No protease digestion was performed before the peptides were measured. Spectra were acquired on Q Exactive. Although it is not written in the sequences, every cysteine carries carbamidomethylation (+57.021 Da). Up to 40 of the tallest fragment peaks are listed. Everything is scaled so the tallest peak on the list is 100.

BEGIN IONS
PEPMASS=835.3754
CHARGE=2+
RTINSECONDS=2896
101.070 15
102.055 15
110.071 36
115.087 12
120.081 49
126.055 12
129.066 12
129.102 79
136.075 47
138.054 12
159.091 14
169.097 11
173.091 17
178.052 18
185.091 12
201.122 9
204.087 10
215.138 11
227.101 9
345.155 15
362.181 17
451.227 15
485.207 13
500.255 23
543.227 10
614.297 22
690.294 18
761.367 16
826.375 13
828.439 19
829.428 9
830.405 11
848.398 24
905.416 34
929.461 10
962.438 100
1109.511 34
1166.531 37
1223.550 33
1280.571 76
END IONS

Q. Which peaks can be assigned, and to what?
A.
- 173.091: y2 +PG
- 500.255: y6
- 614.297: y7 +N
- 761.367: y8 +F
- 848.398: y9 +S
- 905.416: y10 +G
- 962.438: y11 +G
- 1109.511: y12 +F
- 1166.531: y13 +G
- 1223.550: y14 +G
- 1280.571: y15 +G
- 129.066: b2 +GA
- 543.227: b8-H2O
- 690.294: b9-H2O
- 101.070: a2
- 826.375: precursor-H2O(2+)
- 120.081: imm F

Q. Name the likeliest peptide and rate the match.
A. GAGGFGGGFGGSFNGRGGPG
Estimated probability: 0.99
Competing matches: -

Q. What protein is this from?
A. Keratin, type II cytoskeletal 4 (Krt4, P07744), residues 90 to 109.